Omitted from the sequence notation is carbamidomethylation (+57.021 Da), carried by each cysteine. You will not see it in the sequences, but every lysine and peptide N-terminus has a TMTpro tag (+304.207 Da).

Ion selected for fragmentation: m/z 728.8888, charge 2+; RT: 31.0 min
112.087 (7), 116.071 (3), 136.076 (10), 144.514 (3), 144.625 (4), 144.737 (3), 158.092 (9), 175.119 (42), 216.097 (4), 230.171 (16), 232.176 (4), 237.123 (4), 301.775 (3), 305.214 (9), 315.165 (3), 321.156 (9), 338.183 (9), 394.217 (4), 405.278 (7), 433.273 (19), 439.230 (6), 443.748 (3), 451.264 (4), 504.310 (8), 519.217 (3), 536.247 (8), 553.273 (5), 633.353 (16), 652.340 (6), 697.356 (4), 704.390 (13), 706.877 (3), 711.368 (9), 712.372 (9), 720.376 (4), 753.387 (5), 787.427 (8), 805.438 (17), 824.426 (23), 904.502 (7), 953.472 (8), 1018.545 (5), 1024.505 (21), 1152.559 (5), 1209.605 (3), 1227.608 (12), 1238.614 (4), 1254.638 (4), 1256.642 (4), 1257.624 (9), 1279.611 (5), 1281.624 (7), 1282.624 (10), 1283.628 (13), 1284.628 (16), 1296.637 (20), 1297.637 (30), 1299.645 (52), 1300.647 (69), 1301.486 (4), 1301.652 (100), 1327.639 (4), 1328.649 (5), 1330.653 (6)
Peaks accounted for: [(175.119, "y1"), (824.426, "y7"), (1024.505, "y9"), (433.273, "b1"), (805.438, "b5"), (633.353, "b3"), (704.390, "b4"), (136.076, "imm. Y"), (321.156, "y2-NH3"), (158.092, "y1-NH3"), (338.183, "y2"), (305.214, "intact tag"), (787.427, "b5-H2O"), (953.472, "y8"), (504.310, "b2"), (536.247, "y4-NH3"), (904.502, "b6"), (405.278, "a1"), (112.087, "imm. R-NH3"), (652.340, "y5"), (439.230, "y3"), (753.387, "y6"), (1018.545, "b7"), (553.273, "y4"), (720.376, "precursor-NH3²⁺"), (315.165, "internal-TVN")]
Candidate peptides: {"QAEATVNTYR": 0.99}
Modified residues: only the fixed ones
Theoretical neutral mass: 1455.7642 Da
Bonds covered: 9 of 9
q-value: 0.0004
Precursor neutral mass: 1455.763 Da
Stretches of unproven order: none

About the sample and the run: The origin of the sample is Arabidopsis thaliana. Nine-day-old seedlings were lysed in SDT buffer, digested with trypsin by FASP, and 100 µg peptides per sample were TMT-labelled. The pooled peptides were fractionated and analysed by LC-MS/MS on a Q Exactive HF. Proteins were digested with trypsin. Run on Q Exactive HF, fragmented with HCD.